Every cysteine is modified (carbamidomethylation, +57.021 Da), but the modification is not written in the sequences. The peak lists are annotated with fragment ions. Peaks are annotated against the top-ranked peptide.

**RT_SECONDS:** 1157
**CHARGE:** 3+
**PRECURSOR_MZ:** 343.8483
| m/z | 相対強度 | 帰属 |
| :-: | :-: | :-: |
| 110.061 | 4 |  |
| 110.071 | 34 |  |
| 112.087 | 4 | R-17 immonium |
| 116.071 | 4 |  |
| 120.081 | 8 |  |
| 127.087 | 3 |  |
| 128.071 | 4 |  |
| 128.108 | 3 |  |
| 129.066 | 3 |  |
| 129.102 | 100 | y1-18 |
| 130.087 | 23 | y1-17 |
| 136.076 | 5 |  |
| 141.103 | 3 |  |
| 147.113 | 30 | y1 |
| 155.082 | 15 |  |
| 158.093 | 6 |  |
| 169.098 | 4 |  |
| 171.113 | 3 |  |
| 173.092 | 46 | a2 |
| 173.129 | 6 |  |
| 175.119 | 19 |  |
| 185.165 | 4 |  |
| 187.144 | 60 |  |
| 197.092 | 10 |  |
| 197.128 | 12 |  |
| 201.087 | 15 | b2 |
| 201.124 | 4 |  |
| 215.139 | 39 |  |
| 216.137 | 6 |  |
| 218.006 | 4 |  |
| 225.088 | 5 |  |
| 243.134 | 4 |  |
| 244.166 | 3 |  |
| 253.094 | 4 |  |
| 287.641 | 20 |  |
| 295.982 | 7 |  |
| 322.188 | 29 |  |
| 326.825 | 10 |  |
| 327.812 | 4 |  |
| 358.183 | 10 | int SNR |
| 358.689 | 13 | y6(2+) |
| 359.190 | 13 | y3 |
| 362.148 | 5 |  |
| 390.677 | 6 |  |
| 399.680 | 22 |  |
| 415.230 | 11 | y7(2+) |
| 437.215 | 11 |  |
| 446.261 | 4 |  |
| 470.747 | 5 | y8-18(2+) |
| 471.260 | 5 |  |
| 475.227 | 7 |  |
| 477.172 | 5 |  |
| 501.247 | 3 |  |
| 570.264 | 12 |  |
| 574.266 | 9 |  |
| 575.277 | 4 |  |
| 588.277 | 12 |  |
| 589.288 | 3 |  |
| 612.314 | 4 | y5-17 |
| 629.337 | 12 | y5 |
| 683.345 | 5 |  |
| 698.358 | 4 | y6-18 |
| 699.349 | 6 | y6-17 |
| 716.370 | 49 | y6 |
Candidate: AELSNRPDK - very high
PTMs: none; Molecular formula: C42H72N14O16; Cleavages seen: 5 of 8; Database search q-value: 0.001; From protein: PX domain-containing protein (A0A8R2C8T5); Species: Bombyx mori; Observed mass: 1028.523 Da

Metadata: Sample organism: Bombyx mori. Enzyme used for proteolysis: trypsin. The fragmentation method was HCD, and the measurements were made on Orbitrap Exploris 480.